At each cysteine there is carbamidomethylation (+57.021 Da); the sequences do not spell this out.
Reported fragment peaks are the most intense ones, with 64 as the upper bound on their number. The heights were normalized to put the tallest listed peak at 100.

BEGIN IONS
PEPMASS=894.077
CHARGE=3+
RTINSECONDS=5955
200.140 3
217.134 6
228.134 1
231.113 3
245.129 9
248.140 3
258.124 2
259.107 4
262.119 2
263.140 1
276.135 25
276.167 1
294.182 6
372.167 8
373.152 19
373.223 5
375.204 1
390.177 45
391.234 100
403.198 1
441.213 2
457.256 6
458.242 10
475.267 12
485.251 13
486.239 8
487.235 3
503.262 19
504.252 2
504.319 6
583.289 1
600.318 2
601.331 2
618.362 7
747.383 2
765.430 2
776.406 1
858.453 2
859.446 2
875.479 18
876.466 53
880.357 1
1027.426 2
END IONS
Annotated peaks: 880.357 -> y8, 1027.426 -> y9, 858.453 -> b7-H2O
Likeliest peptide: IKYDDIQQAVCGYVFGDSTCGQR
Confidence: tentative, 60%

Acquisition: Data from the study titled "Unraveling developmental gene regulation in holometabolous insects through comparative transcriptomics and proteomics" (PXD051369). Organism: Bombyx mori. The protease used was trypsin. Mass spectrometer: Orbitrap Exploris 480. Fragmentation method: HCD.